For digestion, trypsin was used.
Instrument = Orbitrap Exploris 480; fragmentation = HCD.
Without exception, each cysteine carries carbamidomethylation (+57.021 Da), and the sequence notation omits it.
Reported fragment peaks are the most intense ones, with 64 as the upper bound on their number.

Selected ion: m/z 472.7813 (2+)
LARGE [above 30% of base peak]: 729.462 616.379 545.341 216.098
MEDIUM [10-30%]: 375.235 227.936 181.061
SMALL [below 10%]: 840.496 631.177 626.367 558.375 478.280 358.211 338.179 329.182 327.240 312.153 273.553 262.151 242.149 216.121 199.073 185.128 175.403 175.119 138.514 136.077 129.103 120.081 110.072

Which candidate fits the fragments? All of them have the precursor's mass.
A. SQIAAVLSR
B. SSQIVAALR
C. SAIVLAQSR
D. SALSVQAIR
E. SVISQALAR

Best fit: A

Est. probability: 0.99
Ions assigned: y6+ (616.38), y7+ (729.46), b2+ (216.10), y5+ (545.34), y3+ (375.24), y1+ (175.12), y8-NH3+ (840.50), b3+ (329.18), b2-NH3+ (199.07), internal QI (242.15), y3-NH3+ (358.21), y2+ (262.15), internal IA (185.13), b3-NH3+ (312.15)